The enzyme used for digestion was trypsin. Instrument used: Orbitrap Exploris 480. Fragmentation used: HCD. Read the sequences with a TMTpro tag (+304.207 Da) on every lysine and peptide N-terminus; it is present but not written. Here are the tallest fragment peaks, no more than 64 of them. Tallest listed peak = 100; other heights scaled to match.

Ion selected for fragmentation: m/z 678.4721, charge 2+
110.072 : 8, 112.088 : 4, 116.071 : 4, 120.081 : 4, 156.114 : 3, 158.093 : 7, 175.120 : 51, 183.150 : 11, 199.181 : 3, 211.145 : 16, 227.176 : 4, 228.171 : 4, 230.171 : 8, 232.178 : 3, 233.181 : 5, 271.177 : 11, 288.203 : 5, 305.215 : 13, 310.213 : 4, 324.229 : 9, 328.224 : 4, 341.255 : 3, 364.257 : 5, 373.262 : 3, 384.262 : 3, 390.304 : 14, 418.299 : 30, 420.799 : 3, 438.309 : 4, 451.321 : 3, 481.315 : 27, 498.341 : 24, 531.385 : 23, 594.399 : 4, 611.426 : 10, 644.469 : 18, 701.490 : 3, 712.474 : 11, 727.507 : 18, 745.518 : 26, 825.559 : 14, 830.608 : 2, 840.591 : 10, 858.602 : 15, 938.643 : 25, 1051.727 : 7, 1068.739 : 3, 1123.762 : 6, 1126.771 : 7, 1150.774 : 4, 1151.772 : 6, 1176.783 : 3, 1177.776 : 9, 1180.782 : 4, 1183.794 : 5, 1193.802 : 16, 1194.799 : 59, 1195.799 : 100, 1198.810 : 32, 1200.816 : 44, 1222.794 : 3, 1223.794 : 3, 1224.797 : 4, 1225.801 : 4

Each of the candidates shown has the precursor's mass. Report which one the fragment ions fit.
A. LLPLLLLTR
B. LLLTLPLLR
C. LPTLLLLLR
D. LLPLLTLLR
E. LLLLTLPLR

Candidate B.

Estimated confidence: 99%
Peak annotations: 112.088 [imm R-17], 158.093 [y1-17], 175.120 [y1], 183.150 [int(LP-28)], 199.181 [int(LL-28)], 211.145 [int(LP)], 227.176 [int(LL)], 271.177 [y2-17], 288.203 [y2], 305.215 [cleaved tag], 310.213 [int(LLT-18)], 324.229 [int(LPL)], 328.224 [int(LLT)], 384.262 [y3-17], 390.304 [a1], 418.299 [b1], 481.315 [y4-17], 498.341 [y4], 531.385 [b2], 594.399 [y5-17], 611.426 [y5], 644.469 [b3], 712.474 [y6], 727.507 [b4-18], 745.518 [b4], 825.559 [y7], 830.608 [a5], 840.591 [b5-18], 858.602 [b5], 938.643 [y8], 1068.739 [b7]